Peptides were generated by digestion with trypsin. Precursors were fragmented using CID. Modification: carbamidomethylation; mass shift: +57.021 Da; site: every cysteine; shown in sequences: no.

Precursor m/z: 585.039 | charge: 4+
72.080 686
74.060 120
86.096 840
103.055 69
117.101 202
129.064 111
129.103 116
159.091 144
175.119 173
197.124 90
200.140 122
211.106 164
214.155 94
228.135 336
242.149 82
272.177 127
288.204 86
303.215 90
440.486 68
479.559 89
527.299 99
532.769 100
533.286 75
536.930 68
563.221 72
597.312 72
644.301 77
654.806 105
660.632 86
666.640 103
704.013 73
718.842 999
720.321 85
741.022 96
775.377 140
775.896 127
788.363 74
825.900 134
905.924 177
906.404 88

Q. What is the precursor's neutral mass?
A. 2336.127 Da, the result of (m/z minus 1.00728) times 4.

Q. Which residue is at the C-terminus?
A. Arginine (R)

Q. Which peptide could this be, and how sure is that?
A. VQLWCTIGAEDEREAFEKR
Confidence: 99%

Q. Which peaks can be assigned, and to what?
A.
immonium V: 72.080
immonium T: 74.060
immonium L/I: 86.096
int. GA: 129.064
immonium W: 159.091
y1: 175.119
a2: 200.140
b2-NH3: 211.106
int. QL-CO: 214.155
b2: 228.135
int. QL: 242.149
y2: 303.215
y12(3+): 479.559
b4: 527.299
y8(2+): 532.769
y10(2+): 654.806
y17(3+): 704.013
y12(2+): 718.842
y13(2+): 775.377
b6: 788.363
y14(2+): 825.900
y15(2+): 905.924

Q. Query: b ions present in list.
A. b2, b4 and b6.

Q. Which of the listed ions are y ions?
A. y1, y2, y8, y10, y12, y13, y14, y15 and y17.

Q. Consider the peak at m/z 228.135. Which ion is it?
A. m/z 228.135 is labelled b2, which refers to the first 2 residues (VQ), charge 1+.